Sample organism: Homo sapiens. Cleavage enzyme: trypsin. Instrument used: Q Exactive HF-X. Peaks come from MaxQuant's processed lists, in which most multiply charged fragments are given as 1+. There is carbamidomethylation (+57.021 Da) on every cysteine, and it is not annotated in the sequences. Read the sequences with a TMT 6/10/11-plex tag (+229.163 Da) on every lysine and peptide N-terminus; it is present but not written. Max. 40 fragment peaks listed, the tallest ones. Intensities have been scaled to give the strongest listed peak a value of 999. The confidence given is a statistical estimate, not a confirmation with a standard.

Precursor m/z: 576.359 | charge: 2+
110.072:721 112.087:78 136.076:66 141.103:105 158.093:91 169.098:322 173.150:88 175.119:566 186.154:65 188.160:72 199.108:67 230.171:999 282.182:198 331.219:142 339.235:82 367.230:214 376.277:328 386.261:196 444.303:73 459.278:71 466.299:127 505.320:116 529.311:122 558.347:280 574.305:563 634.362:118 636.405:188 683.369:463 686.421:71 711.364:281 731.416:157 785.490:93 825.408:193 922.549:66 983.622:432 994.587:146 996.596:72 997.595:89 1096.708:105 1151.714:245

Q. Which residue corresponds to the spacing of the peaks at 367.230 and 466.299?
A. Gap: 99.069 | Match: valine (V) | Residue mass: 99.068

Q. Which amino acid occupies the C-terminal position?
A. That is arginine (R).

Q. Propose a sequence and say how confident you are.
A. HVLGILDR (prob. 95%)

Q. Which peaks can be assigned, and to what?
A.
230.17	cleaved tag
110.07	H immonium
175.12	y1
1151.71	parent
367.23	b1
636.41	b4
466.30	b2
785.49	y7
158.09	y1-NH3
339.24	a1
112.09	R-NH3 immonium
686.42	y6